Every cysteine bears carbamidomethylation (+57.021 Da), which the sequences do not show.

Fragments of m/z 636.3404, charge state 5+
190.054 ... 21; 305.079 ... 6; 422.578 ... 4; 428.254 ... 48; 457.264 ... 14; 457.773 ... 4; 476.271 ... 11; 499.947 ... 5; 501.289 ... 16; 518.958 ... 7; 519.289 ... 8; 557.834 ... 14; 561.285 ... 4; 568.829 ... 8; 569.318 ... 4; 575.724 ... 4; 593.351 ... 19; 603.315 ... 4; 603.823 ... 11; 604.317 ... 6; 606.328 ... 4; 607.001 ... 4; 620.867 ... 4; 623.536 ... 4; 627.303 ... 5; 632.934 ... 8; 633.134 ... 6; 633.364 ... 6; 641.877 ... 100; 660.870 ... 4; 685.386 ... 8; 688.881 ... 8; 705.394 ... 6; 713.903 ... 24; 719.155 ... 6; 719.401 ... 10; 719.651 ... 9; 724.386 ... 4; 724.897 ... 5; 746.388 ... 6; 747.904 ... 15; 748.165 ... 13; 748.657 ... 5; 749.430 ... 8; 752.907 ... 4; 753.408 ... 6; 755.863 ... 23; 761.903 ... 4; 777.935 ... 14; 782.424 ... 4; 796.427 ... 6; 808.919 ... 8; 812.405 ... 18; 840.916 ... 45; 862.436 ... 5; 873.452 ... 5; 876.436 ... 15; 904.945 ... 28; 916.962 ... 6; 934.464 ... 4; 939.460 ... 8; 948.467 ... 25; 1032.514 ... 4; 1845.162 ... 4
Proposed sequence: [+42.0106]-M[+15.9949]DPGAALQRRAGGGGGLGAGSPALSGGQGRRRK
Confidence: probable, 90%
Chemical formula: C128H221N51O42S
Calculated mass: 3176.6446 Da
Explained intensity: 71%
Backbone bonds with an ion: 12 of 32
Residues whose order the peaks leave open: P3-G16, G26-K33
Annotated peaks: 190.05 (b1+) | 305.08 (b2+) | 428.25 (y12+++) | 457.26 (y13+++) | 457.77 (y8++) | 476.27 (y14+++) | 499.95 (y15+++) | 501.29 (y9++) | 518.96 (y16+++) | 519.29 (y16+++ isotope) | 557.83 (y10++) | 593.35 (y11++) | 623.54 (parent-CH4SO^5) | 632.93 (parent-NH3^5) | 633.13 (parent-NH3^5 isotope) | 633.36 (y12-NH3++) | 641.88 (y12++) | 685.39 (y13++) | 705.39 (y14-NH3++) | 713.90 (y14++) | 755.86 (b16++) | 777.94 (y16++) | 812.41 (b17++) | 840.92 (b18++) | 876.44 (b19++) | 904.95 (b20++) | 939.46 (b21-H2O++) | 948.47 (b21++) | 1032.51 (b23++)

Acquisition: The sample was obtained from Homo sapiens. The peptides result from digestion with trypsin. The method of fragmentation was HCD.